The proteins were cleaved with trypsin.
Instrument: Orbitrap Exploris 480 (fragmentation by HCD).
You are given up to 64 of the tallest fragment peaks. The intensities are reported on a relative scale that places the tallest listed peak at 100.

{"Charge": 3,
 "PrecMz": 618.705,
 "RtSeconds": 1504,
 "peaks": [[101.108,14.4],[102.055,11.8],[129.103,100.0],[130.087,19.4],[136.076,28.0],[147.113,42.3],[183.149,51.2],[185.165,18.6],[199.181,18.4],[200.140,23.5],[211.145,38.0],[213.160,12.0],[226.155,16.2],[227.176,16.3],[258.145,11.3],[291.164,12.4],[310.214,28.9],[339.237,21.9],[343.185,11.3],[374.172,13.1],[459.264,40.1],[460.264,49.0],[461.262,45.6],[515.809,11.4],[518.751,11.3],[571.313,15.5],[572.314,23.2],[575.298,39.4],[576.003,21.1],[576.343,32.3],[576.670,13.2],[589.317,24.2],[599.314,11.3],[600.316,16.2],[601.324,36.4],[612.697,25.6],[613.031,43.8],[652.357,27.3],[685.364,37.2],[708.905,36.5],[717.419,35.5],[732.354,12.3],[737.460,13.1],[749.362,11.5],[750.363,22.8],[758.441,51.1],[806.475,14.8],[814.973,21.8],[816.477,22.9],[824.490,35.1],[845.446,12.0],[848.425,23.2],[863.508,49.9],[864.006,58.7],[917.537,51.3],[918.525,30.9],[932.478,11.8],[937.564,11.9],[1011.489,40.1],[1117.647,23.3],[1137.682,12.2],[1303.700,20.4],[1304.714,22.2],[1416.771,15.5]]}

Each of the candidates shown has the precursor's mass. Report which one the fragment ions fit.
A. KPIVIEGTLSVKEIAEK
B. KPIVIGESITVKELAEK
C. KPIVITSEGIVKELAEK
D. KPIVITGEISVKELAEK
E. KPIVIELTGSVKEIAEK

Option B, KPIVIGESITVKELAEK. Count the b and y ions that match: 16 for A, 21 for B, 14 for C, 14 for D and 14 for E.

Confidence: 99%
Matched peaks: 101.108 (a1), 102.055 (imm. E), 129.103 (y1-H2O), 130.087 (y1-NH3), 147.113 (y1), 185.165 (int(IV-CO)), 211.145 (b4-NH3 2+), 213.160 (int(IV)), 226.155 (b2), 258.145 (y2-H2O), 310.214 (int(PIV)), 339.237 (b3), 459.264 (y8 2+), 515.809 (y9 2+), 571.313 (y5-H2O), 576.003 (y16 3+), 576.343 (y16 3+ 13C), 589.317 (y5), 612.697 (parent-H2O 3+), 613.031 (parent-NH3 3+), 652.357 (y12 2+), 708.905 (y13 2+), 717.419 (y6), 737.460 (b7), 758.441 (y14 2+), 806.475 (b8-H2O), 814.973 (y15 2+), 816.477 (y7), 824.490 (b8), 863.508 (y16 2+), 864.006 (y16 2+ 13C), 917.537 (y8), 937.564 (b9), 1117.647 (y10), 1137.682 (b11), 1303.700 (y12), 1304.714 (y12 13C), 1416.771 (y13)